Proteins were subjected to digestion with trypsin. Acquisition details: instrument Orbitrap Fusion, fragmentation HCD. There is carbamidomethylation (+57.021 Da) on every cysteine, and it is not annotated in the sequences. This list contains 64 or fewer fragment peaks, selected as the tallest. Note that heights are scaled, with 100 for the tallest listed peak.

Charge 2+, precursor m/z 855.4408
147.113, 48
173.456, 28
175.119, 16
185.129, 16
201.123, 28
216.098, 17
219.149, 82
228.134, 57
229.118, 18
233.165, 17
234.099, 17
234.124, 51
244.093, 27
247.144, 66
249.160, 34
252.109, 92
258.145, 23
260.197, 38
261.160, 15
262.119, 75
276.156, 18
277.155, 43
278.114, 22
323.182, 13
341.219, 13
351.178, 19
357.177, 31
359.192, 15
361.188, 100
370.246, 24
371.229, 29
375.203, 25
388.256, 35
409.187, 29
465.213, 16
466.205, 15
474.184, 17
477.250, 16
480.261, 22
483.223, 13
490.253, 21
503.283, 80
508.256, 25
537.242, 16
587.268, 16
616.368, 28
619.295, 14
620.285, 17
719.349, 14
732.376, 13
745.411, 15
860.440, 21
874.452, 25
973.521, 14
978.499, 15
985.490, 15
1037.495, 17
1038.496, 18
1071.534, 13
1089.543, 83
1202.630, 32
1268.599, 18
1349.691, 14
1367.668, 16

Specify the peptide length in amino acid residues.
17 residues.

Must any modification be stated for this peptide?
No, none.

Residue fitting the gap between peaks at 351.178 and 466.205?
Delta = 115.027; match: aspartate (D) (residue mass 115.027).

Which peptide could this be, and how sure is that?
GGHVDATVLGALEVDEK
ID confidence: high

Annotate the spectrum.
147.113 y1, 276.156 y2, 490.253 y4, 619.295 y5, 732.376 y6, 860.440 y8, 973.521 y9, 252.109 b3, 351.178 b4, 466.205 b5, 537.242 b6, 978.499 b11, 258.145 y2-H2O, 234.099 b3-H2O, 620.285 b7-H2O, 719.349 b8-H2O, 323.182 a4, 341.219 int VLGA, 371.229 int TVLG

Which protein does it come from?
3-oxoacid CoA-transferase, B subunit (dxnH2, D5RCS1), residues 97 to 113.

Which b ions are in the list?
b3, b4, b5, b6 and b11.

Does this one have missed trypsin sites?
No, none.

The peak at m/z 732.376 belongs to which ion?
The m/z 732.376 peak is y6, meaning the last 6 residues (LEVDEK), charge 1+.